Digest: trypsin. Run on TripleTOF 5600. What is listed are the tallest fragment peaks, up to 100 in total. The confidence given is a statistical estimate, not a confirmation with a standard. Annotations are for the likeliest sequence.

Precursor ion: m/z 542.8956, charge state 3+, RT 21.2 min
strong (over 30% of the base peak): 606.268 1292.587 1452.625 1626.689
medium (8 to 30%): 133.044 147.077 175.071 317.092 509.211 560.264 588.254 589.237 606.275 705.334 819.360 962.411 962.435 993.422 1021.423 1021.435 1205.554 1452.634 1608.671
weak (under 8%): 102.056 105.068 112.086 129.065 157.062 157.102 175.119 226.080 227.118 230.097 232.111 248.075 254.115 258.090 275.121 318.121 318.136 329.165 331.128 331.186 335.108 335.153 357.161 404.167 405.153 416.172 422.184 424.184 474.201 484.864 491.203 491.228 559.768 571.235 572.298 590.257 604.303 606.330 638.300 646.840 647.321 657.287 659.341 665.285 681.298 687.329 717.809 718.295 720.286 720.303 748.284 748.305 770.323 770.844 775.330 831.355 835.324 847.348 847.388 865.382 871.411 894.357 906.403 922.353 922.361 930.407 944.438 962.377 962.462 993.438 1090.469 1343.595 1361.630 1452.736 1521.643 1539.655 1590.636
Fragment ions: 175.119 -> y1 | 335.153 -> y2 | 422.184 -> y3 | 509.211 -> y4 | 606.268 -> y5 | 705.334 -> y6 | 865.382 -> y7 | 962.411 -> y8 | 559.768 -> y9^2 | 1205.554 -> y10 | 1292.587 -> y11 | 1452.625 -> y12 | 1539.655 -> y13 | 770.323 -> y13^2 | 175.071 -> b2 | 335.108 -> b3 | 922.353 -> b8 | 1021.423 -> b9 | 318.121 -> y2-17 | 404.167 -> y3-18 | 405.153 -> y3-17 | 491.203 -> y4-18 | 588.254 -> y5-18 | 589.237 -> y5-17 | 687.329 -> y6-18 | 847.348 -> y7-18 | 424.184 -> y7-18^2 | 717.809 -> y12-18^2 | 718.295 -> y12-17^2 | 1521.643 -> y13-18 | 157.062 -> b2-18 | 317.092 -> b3-18 | 147.077 -> a2 | 894.357 -> a8 | 993.422 -> a9 | 1626.689 -> precursor | 230.097 -> int. PC(+57.02)-28 | 258.090 -> int. PC(+57.02) | 357.161 -> int. PC(+57.02)V | 112.086 -> Imm-R-17 | 133.044 -> Imm-C(cam)
Interpretation: SSC(+57.02)SSRPC(+57.02)VPSSC(+57.02)R 99%
Calculated mass: 1625.6708 Da
Mass error: -3.6 ppm
Cleavages seen: 13 of 13
Residues the ladder does not order: none